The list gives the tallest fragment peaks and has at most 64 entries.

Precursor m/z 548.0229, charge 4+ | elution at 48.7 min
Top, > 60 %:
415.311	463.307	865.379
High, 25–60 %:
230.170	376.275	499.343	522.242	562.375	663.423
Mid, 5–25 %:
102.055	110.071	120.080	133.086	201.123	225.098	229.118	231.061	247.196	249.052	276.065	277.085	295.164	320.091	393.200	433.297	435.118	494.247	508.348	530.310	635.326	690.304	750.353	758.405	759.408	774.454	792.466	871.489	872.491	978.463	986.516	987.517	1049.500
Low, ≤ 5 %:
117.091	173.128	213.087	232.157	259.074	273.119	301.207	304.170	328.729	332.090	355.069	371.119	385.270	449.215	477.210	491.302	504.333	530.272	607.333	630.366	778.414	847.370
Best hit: [TMT6plex]-M[Dioxidation]EIDDLASNM[Oxidation]ETVSK[TMT6plex]
Certainty: fairly confident, 90%
Modifications: a TMT 6/10/11-plex tag on the N-terminus, dioxidation on M1, oxidation on M10 and a TMT 6/10/11-plex tag on K15
Formula: C84[13C]8H155N19[15N]2O35S2
Calculated monoisotopic mass: 2188.0645 Da
Mass error: -0.9 ppm
Backbone bonds with an ion: 12 of 14
Protein's organism: Mus musculus
Observed mass: 2188.062 Da
Peaks accounted for:
b5 865.379
y2 463.307
intact tag 230.170
y1 376.275
b2 522.242
y3 562.375
y4 663.423
b3 635.326
b4 750.353
b6 978.463
y5 792.466
b1 393.200
int(TV) 201.123
Imm-E 102.055
int(M[Oxidation]E) 277.085
int(DD) 231.061
y5-H2O 774.454
a2 494.247
b7 1049.500
int(ID) 229.118
y2^2 232.157
int(ASN) 273.119
b5-H2O 847.370
a3 607.333
int(TV-CO) 173.128
int(M[Oxidation]E-H2O) 259.074

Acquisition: Origin (species): Mus musculus. Recorded for this sample: strain: C57BL/6J; material: quadriceps muscle; extract: TiO2 phosphopeptide enrichment (acetyl-lysine flow-through); sex: female; mixed groups: young, aged, aged + Corylin, pooled reference. Proteins were subjected to digestion with trypsin. Mass spectrometer: Orbitrap Fusion Lumos.